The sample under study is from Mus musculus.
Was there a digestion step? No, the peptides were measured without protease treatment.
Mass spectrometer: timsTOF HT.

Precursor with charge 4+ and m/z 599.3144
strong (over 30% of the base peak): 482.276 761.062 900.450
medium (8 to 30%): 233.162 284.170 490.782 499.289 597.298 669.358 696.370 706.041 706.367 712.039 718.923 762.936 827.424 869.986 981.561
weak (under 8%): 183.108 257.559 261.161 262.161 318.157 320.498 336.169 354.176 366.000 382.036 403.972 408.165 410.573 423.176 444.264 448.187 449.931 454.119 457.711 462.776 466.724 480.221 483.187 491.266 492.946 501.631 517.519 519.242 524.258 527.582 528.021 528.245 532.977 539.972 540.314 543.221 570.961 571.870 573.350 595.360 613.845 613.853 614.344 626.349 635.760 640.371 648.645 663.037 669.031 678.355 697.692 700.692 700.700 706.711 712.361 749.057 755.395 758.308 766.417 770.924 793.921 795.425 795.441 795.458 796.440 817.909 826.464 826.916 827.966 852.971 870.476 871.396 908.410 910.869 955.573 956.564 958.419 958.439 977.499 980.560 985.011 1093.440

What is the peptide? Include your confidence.
- IFEEHSQSPLFVGKVVDPTHK (secure, 99%)

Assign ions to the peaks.
m/z 761.062: y20+++
m/z 482.276: y4+
m/z 718.923: y13++
m/z 490.782: y9++
m/z 696.370: y6+
m/z 233.162: a2+
m/z 712.039: y19+++
m/z 597.298: y5+
m/z 284.170: y2+
m/z 869.986: y16++
m/z 519.242: b4+
m/z 528.245: b9++
m/z 336.169: internal PTH
m/z 540.314: y10++
m/z 980.560: y9+
m/z 318.157: internal PTH-H2O
m/z 795.441: y7+
m/z 826.464: y15++
m/z 614.344: y11++ isotope
m/z 678.355: y6-H2O+
m/z 871.396: b7+
m/z 613.845: y11++
m/z 543.221: internal FEEH
m/z 669.031: y18+++
m/z 958.419: b8+
m/z 483.187: internal EEHS
m/z 261.161: b2+

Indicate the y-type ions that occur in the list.
y2, y4, y5, y6, y7, y9, y10, y11, y13, y15, y16, y18, y19 and y20.

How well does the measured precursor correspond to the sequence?
The error is -3.9 ppm relative to the theoretical m/z of 599.3168.